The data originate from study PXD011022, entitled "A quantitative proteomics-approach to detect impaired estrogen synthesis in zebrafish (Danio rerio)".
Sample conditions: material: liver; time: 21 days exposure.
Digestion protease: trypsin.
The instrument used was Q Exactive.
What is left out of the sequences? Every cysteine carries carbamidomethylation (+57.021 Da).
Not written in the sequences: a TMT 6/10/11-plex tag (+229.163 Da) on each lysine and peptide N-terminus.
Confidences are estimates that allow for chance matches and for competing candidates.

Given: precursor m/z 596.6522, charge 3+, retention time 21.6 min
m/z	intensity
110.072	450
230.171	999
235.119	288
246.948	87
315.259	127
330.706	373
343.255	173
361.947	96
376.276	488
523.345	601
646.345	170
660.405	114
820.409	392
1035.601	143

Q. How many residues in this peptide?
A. Number of residues: 11.

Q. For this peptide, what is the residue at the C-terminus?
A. K, lysine.

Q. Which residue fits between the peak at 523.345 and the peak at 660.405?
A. The spacing comes out at 137.060. That corresponds to histidine (H), residue mass 137.059.

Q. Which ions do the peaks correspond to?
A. y(1) 376.276; y(2) 523.345; y(3) 660.405; y(3)++ 330.706; b(1) 343.255; b(5) 820.409; a(1) 315.259; int. PH 235.119; imm(H) 110.072; cleaved tag 230.171

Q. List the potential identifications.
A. ITCTDPNPHFK
Match confidence: 0.99
Other contenders: none found

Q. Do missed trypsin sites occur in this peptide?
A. The peptide contains none.

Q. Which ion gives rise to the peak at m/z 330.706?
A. The ion y(3)++ gives the peak at m/z 330.706; it corresponds to the last 3 residues (HFK), charge 2+.

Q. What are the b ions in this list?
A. b1 and b5.

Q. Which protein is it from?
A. Thiol S-methyltransferase TMT1A (tmt1a.2, A0A8M9Q726), residues 93 to 103 (other genes whose proteins hold it: 1).